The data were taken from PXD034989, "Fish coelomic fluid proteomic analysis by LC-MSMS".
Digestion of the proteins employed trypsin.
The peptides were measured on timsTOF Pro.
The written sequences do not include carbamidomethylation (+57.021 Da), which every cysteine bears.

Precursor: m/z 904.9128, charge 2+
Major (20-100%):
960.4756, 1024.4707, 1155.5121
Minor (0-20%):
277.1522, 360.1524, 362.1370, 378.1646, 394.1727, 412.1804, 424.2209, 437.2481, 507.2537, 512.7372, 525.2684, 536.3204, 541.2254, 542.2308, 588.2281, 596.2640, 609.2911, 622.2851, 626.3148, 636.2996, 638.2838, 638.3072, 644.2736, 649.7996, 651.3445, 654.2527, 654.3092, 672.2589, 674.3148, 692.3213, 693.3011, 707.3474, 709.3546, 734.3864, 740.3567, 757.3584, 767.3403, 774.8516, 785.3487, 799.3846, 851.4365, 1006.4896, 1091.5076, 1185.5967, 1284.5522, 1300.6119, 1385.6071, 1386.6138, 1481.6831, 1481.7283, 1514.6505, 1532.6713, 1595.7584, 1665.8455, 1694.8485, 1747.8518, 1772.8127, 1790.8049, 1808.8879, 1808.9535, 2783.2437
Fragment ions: {"b2": 277.1522, "internal-FTE-H2O": 360.1524, "internal-TEM": 362.1370, "internal-FTE": 378.1646, "b3": 424.2209, "y3": 437.2481, "b4-H2O": 507.2537, "y8^2": 512.7372, "b4": 525.2684, "y4": 536.3204, "internal-YFTE": 541.2254, "internal-PEM[Oxidation]DV": 588.2281, "a5": 626.3148, "b5-H2O": 636.2996, "y5": 651.3445, "b5": 654.3092, "y11^2": 693.3011, "a6": 757.3584, "b6-H2O": 767.3403, "b6": 785.3487, "y8-CH4SO": 960.4756, "y8": 1024.4707, "y9-CH4SO": 1091.5076, "y9": 1155.5121, "y10": 1284.5522, "y11": 1385.6071, "y11 iso1": 1386.6138, "y12-H2O": 1514.6505, "y12": 1532.6713}
Proposed peptide: LYFTEMPEM[Oxidation]DVYVR [very strong, 99%]
Formula: C82H121N17O25S2; Mass error: -2.8 ppm; Intensity explained: 72%; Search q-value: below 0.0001; Order not shown by the fragments: L1-Y2, P7-M9, Y12-R14